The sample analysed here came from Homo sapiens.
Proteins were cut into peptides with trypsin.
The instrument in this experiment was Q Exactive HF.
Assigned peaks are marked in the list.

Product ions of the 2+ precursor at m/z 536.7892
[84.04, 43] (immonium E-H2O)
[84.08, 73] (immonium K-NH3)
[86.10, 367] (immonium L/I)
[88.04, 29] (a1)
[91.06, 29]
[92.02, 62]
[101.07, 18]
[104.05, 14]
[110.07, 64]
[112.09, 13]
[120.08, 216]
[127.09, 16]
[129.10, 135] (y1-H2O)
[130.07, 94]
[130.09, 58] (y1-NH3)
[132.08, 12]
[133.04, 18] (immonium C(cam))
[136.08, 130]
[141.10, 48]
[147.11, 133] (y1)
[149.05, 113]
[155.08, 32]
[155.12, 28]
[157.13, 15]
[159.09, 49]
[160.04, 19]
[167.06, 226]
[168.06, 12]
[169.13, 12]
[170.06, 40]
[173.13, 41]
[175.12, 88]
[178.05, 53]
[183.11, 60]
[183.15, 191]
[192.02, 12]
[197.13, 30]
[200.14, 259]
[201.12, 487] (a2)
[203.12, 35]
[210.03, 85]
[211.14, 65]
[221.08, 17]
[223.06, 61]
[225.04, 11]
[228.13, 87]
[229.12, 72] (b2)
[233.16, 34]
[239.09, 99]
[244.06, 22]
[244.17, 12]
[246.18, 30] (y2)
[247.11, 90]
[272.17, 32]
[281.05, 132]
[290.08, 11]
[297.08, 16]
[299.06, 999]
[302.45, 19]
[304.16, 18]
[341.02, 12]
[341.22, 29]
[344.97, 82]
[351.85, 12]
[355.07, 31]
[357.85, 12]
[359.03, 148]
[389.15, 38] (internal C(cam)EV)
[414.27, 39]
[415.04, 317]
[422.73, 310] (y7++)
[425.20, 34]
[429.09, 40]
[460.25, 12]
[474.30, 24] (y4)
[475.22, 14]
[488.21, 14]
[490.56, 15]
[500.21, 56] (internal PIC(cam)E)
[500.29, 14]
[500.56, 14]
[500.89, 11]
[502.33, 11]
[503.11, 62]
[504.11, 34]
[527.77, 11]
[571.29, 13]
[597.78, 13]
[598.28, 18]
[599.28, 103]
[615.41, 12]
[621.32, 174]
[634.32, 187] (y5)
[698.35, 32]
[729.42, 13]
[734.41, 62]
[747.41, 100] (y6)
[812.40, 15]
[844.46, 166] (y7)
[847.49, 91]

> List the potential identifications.
1) DIPIC(cam)EVVK: near certain

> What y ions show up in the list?
y1, y2, y4, y5, y6 and y7.

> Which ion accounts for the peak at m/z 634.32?
At m/z 634.32 the ion is y5, which denotes the last 5 residues (CEVVK), charge 1+.

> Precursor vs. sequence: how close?
Since the calculated m/z is 536.7890, the error works out to +0.4 ppm.

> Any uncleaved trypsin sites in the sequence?
Missed cleavages: none.